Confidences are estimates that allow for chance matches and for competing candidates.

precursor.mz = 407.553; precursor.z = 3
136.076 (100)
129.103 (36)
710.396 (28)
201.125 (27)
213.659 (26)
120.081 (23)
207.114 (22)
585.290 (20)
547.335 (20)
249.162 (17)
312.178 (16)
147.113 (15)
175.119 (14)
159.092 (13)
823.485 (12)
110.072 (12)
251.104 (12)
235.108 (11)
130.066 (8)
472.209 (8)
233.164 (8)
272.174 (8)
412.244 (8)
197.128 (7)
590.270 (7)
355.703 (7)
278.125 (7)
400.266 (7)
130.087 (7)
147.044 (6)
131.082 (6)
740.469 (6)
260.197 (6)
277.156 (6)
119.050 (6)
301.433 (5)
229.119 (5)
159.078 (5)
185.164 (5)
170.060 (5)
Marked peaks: y1+ +R (175.119), y2+ +P (272.174), y3+ +K (400.266), y4+ +F (547.335), y5+ +Y (710.396), y5++ (355.703), y6+ +L (823.485), y6++ (412.244), b2+ +YA (235.108), a2+ (207.114), int. YL-CO (249.162), int. YL (277.156), immonium F (120.081), immonium Y (136.076)
Suggested sequence: YAYLYFKPR
Est. probability: 99%
Other contenders: none
Calculated mass: 1219.6390 Da
Share of listed intensity explained: 50%
Bonds covered: 7 of 8
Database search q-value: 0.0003
From protein: Si:busm1-6a2.1 (ogfr2, Q08CQ7)
Protein positions: 255-263
Taxon: Danio rerio
Neutral mass: 1219.637 Da
Residues whose order the peaks leave open: Y1-A2

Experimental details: The material is from Danio rerio. Sample details: material: gastrointestinal tract. The proteins had been digested by trypsin. Measured on Q Exactive HF (HCD).